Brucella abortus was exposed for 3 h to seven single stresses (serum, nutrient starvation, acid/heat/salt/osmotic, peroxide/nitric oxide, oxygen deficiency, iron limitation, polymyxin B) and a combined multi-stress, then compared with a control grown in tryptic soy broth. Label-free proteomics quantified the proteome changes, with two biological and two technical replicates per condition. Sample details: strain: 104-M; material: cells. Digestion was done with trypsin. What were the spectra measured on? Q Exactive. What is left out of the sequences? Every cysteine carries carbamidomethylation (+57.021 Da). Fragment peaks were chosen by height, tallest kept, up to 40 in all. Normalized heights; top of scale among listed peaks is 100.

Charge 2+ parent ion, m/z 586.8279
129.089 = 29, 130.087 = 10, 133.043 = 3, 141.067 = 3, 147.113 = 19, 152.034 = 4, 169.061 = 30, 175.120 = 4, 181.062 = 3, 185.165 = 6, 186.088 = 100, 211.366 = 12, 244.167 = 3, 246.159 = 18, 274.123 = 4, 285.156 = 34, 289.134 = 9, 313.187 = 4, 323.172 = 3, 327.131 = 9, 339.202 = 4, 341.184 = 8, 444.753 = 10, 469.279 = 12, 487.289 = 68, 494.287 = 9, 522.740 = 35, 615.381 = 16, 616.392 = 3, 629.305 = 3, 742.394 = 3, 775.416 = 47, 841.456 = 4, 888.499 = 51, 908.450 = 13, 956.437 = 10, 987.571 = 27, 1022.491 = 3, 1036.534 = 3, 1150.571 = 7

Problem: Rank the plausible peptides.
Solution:
1. GQVLCKPGSVK (confidence 0.99)

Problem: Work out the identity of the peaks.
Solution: 130.087 (y1-NH3) | 133.043 (imm. C(cam)) | 147.113 (y1) | 169.061 (b2-NH3) | 186.088 (b2) | 274.123 (int LC) | 285.156 (b3) | 289.134 (int CK) | 341.184 (int PGSV) | 444.753 (y8++) | 469.279 (y5-H2O) | 487.289 (y5) | 494.287 (y9++) | 615.381 (y6) | 775.416 (y7) | 888.499 (y8) | 987.571 (y9)